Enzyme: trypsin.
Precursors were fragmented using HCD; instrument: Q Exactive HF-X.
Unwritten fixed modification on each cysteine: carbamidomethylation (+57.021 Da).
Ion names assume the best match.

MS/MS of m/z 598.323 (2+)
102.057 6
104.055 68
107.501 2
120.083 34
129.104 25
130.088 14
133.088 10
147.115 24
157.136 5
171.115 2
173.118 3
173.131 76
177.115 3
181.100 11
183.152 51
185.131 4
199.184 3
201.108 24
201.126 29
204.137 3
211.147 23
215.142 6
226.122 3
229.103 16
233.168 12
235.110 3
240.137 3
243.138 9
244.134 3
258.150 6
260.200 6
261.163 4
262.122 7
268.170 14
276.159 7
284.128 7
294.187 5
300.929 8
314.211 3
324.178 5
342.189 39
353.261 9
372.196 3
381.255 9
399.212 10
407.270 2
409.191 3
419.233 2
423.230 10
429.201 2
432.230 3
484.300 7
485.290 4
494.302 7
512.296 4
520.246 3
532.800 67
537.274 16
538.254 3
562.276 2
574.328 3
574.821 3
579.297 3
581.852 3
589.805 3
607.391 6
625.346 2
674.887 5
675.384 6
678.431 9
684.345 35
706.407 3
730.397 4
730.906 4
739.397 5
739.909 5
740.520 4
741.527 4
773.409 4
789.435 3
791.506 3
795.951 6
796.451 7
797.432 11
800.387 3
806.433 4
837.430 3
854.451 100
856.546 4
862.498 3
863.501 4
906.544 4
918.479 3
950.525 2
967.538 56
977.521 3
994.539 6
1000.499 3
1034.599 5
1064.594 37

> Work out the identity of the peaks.
147.115 y1; 276.159 y2; 423.230 y3; 537.274 y4; 684.345 y5; 797.432 y6; 854.451 y7; 967.538 y8; 1064.594 y9; 532.800 y9++; 229.103 b2; 342.189 b3; 399.212 b4; 512.296 b5; 773.409 b7; 129.104 y1-H2O; 130.088 y1-NH3; 258.150 y2-H2O; 520.246 y4-NH3; 837.430 y7-NH3; 324.178 b3-H2O; 201.108 a2; 484.300 a5; 589.805 p-NH3++; 171.115 int. LG; 183.152 int. PL-CO; 211.147 int. PL; 233.168 int. IF-CO; 261.163 int. IF; 262.122 int. FN; 268.170 int. PLG; 381.255 int. PLGI; 409.191 int. FNF; 432.230 int. GIFN; 102.057 imm. E; 104.055 imm. M; 120.083 imm. F

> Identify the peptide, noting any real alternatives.
MPLGIFNFEK, probability 99%
Likely co-fragmented peptide: SLLEADKQDLALSFLK [z=3] - 201.126 b2; 260.200 y2; 314.211 b3; 407.270 y3; 494.302 y4; 607.391 y5; 678.431 y6; 906.544 y8; 1034.599 y9